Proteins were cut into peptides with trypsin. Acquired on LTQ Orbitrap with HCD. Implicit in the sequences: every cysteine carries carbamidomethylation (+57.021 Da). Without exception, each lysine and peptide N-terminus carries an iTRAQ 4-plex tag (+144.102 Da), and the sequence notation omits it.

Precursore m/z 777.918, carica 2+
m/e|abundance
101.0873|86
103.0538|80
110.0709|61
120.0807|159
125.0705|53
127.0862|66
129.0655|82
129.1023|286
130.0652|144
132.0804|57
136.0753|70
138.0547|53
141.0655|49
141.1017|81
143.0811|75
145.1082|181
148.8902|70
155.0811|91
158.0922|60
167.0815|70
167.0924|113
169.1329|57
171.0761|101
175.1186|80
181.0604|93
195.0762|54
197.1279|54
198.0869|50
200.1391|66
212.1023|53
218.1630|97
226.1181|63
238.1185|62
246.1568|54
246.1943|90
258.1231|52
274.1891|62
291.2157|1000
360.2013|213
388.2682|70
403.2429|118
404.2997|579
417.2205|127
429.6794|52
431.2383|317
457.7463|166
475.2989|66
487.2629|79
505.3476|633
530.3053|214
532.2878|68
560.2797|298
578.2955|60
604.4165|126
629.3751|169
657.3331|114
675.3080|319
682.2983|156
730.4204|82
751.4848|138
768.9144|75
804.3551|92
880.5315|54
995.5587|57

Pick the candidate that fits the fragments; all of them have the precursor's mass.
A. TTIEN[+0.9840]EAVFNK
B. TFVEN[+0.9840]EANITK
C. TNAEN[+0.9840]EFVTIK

TNAEN[+0.9840]EFVTIK, candidate C. b and y ion matches: 2 for A, 3 for B and 13 for C.

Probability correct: 0.99
Peak annotations: 120.0807 imm F; 145.1082 intact tag; 218.1630 a1; 246.1568 b1; 274.1891 y1-NH3; 291.2157 y1; 360.2013 b2; 403.2429 a3; 404.2997 y2; 431.2383 b3; 505.3476 y3; 532.2878 a4; 560.2797 b4; 604.4165 y4; 675.3080 b5; 751.4848 y5; 768.9144 precursor-H2O++; 804.3551 b6; 880.5315 y6; 995.5587 y7